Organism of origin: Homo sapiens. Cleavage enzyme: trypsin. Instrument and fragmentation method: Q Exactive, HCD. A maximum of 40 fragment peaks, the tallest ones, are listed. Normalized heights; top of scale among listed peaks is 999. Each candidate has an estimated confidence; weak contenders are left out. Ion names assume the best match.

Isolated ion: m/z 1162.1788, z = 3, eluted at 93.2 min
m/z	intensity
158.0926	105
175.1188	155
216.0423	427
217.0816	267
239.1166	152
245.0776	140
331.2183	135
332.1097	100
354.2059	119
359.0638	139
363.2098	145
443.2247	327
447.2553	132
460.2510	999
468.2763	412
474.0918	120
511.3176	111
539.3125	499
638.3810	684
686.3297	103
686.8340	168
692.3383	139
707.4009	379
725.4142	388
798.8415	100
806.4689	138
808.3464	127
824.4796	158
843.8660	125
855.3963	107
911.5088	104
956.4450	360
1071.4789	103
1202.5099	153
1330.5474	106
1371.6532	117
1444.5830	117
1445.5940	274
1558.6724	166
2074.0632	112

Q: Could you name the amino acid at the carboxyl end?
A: Arginine, written R.

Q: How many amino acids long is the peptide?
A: Its length is 28 residues.

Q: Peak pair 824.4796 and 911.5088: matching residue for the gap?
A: The residue mass of serine (S) is 87.0320, which matches the gap of 87.0292.

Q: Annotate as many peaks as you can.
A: 158.0926: y1-NH3; 175.1188: y1; 216.0423: immonium Y(ph); 217.0816: int SE; 245.0776: int DE; 331.2183: b1; 332.1097: int TDD; 354.2059: b5-H2O^2; 359.0638: int DY[Phospho]; 363.2098: b5^2; 443.2247: y4-NH3; 447.2553: b7-H2O^2; 460.2510: y4; 468.2763: b2; 474.0918: int DDY[Phospho]; 511.3176: a3; 539.3125: b3; 638.3810: b4; 686.3297: b11^2; 686.8340: b11^2 iso1; 692.3383: y6; 707.4009: b5-H2O; 725.4142: b5; 798.8415: b12-H2O^2; 806.4689: b6-H2O; 824.4796: b6; 855.3963: y7; 911.5088: b7; 956.4450: y8; 1071.4789: y9; 1371.6532: b11; 1444.5830: y12

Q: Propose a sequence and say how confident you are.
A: [TMT6plex]-THAVSVSETDDY[Phospho]AEIIDEEDTYTMPSTR [0.98]